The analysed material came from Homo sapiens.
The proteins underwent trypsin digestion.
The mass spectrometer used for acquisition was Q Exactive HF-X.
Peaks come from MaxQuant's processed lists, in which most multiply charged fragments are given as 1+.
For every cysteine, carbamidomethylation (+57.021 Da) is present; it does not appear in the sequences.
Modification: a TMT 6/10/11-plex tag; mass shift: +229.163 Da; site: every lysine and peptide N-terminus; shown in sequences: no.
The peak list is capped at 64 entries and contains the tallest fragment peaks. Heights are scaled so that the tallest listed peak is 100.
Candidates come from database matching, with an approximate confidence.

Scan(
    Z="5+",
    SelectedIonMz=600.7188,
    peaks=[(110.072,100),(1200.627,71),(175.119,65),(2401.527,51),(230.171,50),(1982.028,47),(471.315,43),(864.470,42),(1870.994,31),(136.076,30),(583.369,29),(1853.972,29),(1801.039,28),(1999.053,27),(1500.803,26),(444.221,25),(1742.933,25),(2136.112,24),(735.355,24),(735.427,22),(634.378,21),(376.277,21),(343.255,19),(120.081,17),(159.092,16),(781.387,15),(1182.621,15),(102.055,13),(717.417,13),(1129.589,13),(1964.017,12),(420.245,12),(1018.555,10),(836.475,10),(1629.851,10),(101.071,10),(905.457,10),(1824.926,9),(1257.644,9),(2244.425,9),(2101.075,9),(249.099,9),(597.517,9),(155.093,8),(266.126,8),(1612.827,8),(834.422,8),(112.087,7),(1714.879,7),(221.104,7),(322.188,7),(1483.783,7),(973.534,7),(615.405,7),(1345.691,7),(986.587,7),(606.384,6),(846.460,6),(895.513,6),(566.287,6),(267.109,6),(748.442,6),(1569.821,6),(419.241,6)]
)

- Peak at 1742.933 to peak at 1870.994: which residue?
  Observed 128.061, residue mass 128.059, matched to glutamine (Q).

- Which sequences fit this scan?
  1) LQYTEHQQLEGWKWNRPGDR | 0.99

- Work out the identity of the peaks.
  175.119 -> y1 | 444.221 -> y4 | 1500.803 -> y10 | 1629.851 -> y11 | 1742.933 -> y12 | 1870.994 -> y13 | 1999.053 -> y14 | 2136.112 -> y15 | 343.255 -> b1 | 471.315 -> b2 | 634.378 -> b3 | 735.427 -> b4 | 864.470 -> b5 | 1129.589 -> b7 | 1257.644 -> b8 | 1200.627 -> b15^2 | 1483.783 -> y10-17 | 1612.827 -> y11-17 | 1853.972 -> y13-17 | 1982.028 -> y14-17 | 717.417 -> b4-18 | 846.460 -> b5-18 | 606.384 -> a3 | 836.475 -> a5 | 249.099 -> int(EH-18) | 266.126 -> int(HQ) | 267.109 -> int(EH) | 101.071 -> Imm-Q | 102.055 -> Imm-E | 110.072 -> Imm-H | 112.087 -> Imm-R-17 | 136.076 -> Imm-Y | 159.092 -> Imm-W | 230.171 -> intact tag